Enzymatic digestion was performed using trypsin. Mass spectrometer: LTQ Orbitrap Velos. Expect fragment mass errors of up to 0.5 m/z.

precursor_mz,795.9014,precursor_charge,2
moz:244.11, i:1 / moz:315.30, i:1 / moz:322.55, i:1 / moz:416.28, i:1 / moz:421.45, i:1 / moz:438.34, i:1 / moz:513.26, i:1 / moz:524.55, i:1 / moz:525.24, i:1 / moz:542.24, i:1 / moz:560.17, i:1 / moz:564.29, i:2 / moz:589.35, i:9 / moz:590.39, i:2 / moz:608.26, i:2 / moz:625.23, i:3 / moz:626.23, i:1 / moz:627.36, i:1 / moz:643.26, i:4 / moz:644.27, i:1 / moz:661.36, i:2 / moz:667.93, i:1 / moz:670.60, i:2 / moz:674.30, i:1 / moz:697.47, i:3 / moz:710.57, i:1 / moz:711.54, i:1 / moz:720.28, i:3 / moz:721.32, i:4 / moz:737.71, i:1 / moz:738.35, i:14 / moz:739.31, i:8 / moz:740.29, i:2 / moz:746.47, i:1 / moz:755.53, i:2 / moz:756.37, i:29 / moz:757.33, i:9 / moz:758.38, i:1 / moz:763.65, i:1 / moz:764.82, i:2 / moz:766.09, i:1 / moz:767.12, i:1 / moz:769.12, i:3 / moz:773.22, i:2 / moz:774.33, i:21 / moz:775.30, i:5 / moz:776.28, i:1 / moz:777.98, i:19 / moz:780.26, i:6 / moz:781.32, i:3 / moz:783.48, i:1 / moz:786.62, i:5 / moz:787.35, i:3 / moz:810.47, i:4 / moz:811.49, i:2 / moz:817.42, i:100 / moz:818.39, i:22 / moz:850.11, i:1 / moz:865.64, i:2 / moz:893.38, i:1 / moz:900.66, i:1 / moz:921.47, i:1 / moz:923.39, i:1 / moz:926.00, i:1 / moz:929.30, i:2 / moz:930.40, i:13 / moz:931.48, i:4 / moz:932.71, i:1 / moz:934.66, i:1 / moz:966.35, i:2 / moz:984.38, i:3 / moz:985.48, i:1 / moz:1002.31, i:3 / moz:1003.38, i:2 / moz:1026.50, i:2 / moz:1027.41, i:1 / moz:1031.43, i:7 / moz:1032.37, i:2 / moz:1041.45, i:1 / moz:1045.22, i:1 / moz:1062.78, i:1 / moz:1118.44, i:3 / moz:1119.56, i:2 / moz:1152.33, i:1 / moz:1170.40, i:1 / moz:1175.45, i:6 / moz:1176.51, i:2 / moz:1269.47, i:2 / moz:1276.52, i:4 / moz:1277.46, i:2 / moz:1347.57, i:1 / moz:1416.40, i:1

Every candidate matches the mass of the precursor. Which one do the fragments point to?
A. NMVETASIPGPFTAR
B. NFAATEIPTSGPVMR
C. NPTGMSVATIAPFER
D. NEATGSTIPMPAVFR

NEATGSTIPMPAVFR, labeled D. Totals of matched b and y ions: 2 for A, 3 for B, 4 for C and 23 for D.

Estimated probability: 99%
Assignments: 817.42 y7; 756.37 b8-H2O; 818.39 y7 iso1; 774.33 b8; 930.40 y8; 589.35 y5; 757.33 b8-H2O iso1; 1031.43 y9; 1175.45 y11; 775.30 b8 iso1; 643.26 b7-H2O; 1276.52 y12; 931.48 y8 iso1; 1002.31 b10; 720.28 y6; 1118.44 y10; 984.38 b10-H2O; 1032.37 y9 iso1; 1269.47 b13; 661.36 b7; 1003.38 b10 iso1; 1176.51 y11 iso1; 1277.46 y12 iso1; 590.39 y5 iso1; 1119.56 y10 iso1; 644.27 b7-H2O iso1; 985.48 b10-H2O iso1